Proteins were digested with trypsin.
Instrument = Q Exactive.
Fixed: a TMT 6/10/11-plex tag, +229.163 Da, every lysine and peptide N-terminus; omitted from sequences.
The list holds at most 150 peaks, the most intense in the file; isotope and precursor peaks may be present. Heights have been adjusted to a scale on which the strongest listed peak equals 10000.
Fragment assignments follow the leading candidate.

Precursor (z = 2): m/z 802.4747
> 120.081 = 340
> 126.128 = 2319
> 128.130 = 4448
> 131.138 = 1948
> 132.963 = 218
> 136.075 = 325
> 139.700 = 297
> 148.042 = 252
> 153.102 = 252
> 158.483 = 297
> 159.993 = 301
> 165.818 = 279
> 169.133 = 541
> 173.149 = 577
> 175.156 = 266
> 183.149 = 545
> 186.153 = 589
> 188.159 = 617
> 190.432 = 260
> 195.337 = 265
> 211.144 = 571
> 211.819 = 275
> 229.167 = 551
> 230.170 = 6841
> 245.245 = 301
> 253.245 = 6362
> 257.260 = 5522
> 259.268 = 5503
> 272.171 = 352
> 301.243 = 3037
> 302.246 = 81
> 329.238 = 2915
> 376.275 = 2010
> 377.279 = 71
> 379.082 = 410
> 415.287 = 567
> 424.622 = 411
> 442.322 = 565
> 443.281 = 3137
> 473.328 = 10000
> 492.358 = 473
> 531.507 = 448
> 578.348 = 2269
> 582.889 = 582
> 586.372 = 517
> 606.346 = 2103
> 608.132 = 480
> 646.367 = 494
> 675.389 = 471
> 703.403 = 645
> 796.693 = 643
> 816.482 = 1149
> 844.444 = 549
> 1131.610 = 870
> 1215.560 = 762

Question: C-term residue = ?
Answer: K, lysine.

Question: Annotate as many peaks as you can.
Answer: 376.275 -> y(1)+, 473.328 -> y(2)+, 675.389 -> y(4)+, 329.238 -> b(1)+, 443.281 -> b(2)+, 606.346 -> b(3)+, 703.403 -> b(4)+, 816.482 -> b(5)+, 1131.610 -> b(8)+, 301.243 -> a(1)+, 415.287 -> a(2)+, 578.348 -> a(3)+, 183.149 -> int. PI-CO, 211.144 -> int. PI, 136.075 -> Imm-Y, 230.170 -> tag ion, 126.128 -> reporter ion, 128.130 -> reporter ion, 131.138 -> reporter ion, 302.246 -> a(1)+ iso1, 377.279 -> y(1)+ iso1

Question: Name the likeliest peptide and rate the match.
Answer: VNYPIISDPK - firm

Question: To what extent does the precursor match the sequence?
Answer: The calculated m/z is 802.4766, so the error is -2.4 ppm.

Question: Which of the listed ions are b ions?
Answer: b1, b2, b3, b4, b5 and b8.

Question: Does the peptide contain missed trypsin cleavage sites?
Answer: No.

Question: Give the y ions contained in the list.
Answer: y1, y2 and y4.